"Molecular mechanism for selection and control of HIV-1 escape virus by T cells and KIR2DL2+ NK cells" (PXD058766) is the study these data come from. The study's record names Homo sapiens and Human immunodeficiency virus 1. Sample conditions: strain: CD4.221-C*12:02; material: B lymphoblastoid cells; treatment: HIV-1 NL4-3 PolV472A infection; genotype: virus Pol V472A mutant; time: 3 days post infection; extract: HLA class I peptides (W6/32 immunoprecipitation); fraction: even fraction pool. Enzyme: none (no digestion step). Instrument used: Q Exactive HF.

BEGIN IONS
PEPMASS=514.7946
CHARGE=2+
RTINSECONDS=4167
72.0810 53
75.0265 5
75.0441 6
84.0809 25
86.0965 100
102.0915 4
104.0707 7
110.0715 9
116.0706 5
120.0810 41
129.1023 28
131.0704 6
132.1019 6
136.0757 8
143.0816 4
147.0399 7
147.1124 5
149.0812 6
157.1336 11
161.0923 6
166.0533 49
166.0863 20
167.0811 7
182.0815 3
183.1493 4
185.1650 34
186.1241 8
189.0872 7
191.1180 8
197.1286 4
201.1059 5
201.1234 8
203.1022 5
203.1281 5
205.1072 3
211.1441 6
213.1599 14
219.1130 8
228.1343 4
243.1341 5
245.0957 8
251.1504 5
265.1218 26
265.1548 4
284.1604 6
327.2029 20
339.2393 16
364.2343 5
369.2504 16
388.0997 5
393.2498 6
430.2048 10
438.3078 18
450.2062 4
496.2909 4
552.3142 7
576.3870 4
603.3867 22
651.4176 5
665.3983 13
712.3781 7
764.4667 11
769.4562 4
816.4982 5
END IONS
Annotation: 86.10 (Imm-L/I) | 72.08 (Imm-V) | 166.05 (y1+) | 265.12 (y2+) | 665.40 (b6+) | 764.47 (b7+) | 110.07 (Imm-H) | 201.12 (y2-CH4SO+) | 189.09 (b2+) | 552.31 (b5+) | 161.09 (a2+) | 284.16 (b3-H2O+) | 364.23 (int ILH)
Proposed peptide: STILHLVVM[Oxidation]
Confidence: secure, 99%
Formula: C46H81N11O13S; Calculated mass: 1027.5736 Da; Mass error: +1.0 ppm; Explained intensity: 38%; Bonds covered: 5 of 8; Protein: Dolichyl-diphosphooligosaccharide--protein glycosyltransferase subunit DAD1 (DAD1, P61803); Protein positions: 101-109; Taxon: Homo sapiens; Precursor neutral mass: 1027.575 Da; Order not shown by the fragments: S1-T2, I3-H5